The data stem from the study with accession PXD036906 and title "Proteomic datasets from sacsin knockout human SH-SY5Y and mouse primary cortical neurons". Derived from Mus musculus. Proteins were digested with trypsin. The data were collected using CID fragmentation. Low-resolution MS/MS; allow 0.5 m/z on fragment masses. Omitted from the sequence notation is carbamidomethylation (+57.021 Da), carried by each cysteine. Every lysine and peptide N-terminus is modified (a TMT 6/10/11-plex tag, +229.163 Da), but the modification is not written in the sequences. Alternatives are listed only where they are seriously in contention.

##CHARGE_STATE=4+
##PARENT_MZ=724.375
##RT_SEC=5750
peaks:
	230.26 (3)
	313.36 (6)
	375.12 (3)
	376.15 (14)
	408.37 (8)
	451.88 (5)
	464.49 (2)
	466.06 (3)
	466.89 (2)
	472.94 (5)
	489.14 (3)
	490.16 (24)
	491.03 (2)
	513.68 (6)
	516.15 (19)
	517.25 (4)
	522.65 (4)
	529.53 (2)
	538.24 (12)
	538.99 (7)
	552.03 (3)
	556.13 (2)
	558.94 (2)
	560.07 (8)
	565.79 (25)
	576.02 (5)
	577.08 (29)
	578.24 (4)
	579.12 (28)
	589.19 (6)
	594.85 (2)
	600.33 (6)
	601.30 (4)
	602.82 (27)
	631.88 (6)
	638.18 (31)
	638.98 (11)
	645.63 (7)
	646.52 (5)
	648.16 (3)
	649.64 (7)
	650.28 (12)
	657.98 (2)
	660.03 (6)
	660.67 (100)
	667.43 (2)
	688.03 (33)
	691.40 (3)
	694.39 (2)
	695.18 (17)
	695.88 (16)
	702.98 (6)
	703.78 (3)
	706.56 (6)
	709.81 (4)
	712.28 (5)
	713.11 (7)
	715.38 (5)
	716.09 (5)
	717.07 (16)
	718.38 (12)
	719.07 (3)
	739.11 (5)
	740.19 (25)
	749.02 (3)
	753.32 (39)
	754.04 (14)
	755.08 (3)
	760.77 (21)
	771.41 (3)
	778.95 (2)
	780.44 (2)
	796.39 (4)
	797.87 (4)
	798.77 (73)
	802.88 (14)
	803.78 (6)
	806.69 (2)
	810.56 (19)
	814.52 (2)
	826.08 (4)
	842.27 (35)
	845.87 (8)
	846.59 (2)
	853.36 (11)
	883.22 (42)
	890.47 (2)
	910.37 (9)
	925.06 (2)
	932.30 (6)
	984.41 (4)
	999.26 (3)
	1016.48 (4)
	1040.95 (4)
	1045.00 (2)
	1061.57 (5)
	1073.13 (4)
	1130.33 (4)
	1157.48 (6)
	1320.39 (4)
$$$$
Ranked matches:
1. VHCFEEVCVMVAEFIPADRK	confident, 99%
Formula: C123[13C]8H206N30[15N]2O35S3 | Calculated monoisotopic mass: 2893.4695 Da | Intensity explained: 35% | Backbone bonds with an ion: 12 of 19 | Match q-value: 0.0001 | From protein: WD repeat-containing protein 47 (Wdr47, Q8CGF6) | Location: 162-181 | Taxon: Mus musculus | Neutral mass: 2893.471 Da
Peaks accounted for: y1 376.15, y5++ 408.37, b6++ 516.15, y7++ 538.24, b7++ 565.79, y8++ 602.82, y9++ 638.18, y10++ 688.03, b9++ 695.18, y4 718.38, y11++ 753.32, b10++ 760.77, y12++ 802.88, b11++ or y18+++ 810.56, b12++ 845.87, y13++ 883.22, b13++ 910.37, y16++ 1061.57